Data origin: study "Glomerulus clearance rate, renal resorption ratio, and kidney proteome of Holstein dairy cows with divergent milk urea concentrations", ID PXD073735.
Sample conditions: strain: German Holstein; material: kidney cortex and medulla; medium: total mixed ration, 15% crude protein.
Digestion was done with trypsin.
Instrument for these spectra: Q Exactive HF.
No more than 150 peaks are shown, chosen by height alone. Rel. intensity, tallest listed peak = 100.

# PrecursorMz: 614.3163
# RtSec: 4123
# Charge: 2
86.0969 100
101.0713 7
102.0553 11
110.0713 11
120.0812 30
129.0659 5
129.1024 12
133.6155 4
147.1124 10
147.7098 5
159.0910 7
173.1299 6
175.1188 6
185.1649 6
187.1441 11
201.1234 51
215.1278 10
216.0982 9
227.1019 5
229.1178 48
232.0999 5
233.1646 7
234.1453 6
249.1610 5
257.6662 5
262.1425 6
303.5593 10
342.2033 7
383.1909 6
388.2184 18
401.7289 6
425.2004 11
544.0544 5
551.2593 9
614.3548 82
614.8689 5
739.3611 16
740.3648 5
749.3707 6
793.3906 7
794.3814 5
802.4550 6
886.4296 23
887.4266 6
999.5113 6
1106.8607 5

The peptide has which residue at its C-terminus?
K (lysine).

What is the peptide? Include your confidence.
DLLFSQVYDK (firm)

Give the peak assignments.
Imm-L/I = 86.0969; Imm-Q = 101.0713; Imm-F = 120.0812; y1-H2O+ = 129.1024; y1+ = 147.1124; a2+ = 201.1234; internal-SQ = 216.0982; b2+ = 229.1178; y2+ = 262.1425; b3+ = 342.2033; y3+ = 425.2004; y6+ = 739.3611; y6+ isotope = 740.3648; y7+ = 886.4296; y7+ isotope = 887.4266; y8+ = 999.5113

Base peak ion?
Identity of m/z 86.0969: Imm-L/I - the immonium ion of leucine or isoleucine.

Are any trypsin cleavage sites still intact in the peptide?
No, none.